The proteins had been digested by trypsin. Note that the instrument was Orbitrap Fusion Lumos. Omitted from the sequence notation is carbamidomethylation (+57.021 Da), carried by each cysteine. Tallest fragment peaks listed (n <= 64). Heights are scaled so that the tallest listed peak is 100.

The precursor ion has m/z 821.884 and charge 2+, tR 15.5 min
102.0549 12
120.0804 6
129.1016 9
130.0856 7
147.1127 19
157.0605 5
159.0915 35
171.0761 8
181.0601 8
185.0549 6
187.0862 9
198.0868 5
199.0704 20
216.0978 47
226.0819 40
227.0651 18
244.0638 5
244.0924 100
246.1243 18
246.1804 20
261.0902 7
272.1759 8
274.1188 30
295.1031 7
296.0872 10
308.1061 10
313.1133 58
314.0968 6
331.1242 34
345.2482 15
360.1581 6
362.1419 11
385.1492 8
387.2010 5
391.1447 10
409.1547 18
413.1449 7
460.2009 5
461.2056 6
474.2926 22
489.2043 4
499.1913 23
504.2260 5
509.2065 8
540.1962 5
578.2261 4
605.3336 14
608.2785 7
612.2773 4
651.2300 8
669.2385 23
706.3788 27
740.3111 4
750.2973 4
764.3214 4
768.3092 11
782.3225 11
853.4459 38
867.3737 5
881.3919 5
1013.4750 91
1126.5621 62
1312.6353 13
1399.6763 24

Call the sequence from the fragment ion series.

Taking the precursor at m/z 821.884 with its charge of 2+, we get a neutral mass of 1641.753 Da.

The y ladder begins at 19.018 (water plus a proton) and is read from the C-terminus:
y1 147.1127: +128.0949 = K
y2 246.1804: +99.0677 = V
y3 345.2482: +99.0678 = V
y4 474.2926: +129.0444 = E
y5 605.3336: +131.0410 = M
y6 706.3788: +101.0452 = T
y7 853.4459: +147.0671 = F
y8 1013.4750: +160.0291 = C(+57.02)
y9 1126.5621: +113.0871 = L/I
y10 1312.6353: +186.0732 = W
y11 1399.6763: +87.0410 = S
Difference between MH+ and the last y ion: 243.08 = a gap consistent with D + Q, or E + N, or G + W

For the b series, read from the N-terminus and start from a proton (1.007):
b2 244.0924: +243.0851 = a gap consistent with D + Q, or E + N, or G + W
b3 331.1242: +87.0318 = S

The steps fix {243.0851}SWLCFTMEVVK, where a mass stands for residues that they leave open. Any L could be I.

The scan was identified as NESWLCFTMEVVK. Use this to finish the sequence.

243.0851 = NE (calculated 243.086)
Peptide mass: 1641.753 Da (calculated).

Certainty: 98%
Matched peaks: 102.0549 E immonium; 120.0804 F immonium; 129.1016 y1-H2O+; 130.0856 y1-NH3+; 147.1127 y1+; 159.0915 W immonium; 216.0978 a2+; 226.0819 b2-H2O+; 227.0651 b2-NH3+; 244.0924 b2+; 246.1243 internal SW-CO; 246.1804 y2+; 261.0902 internal ME; 274.1188 internal SW; 308.1061 internal CF; 313.1133 b3-H2O+; 314.0968 b3-NH3+; 331.1242 b3+; 345.2482 y3+; 360.1581 internal MEV; 387.2010 internal SWL; 391.1447 internal CFT-H2O; 409.1547 internal CFT; 460.2009 internal WLC; 461.2056 internal TMEV; 474.2926 y4+; 499.1913 b4-H2O+; 509.2065 internal FTME; 540.1962 internal CFTM; 605.3336 y5+; 612.2773 b5-H2O+; 706.3788 y6+; 853.4459 y7+; 1013.4750 y8+; 1126.5621 y9+; 1312.6353 y10+; 1399.6763 y11+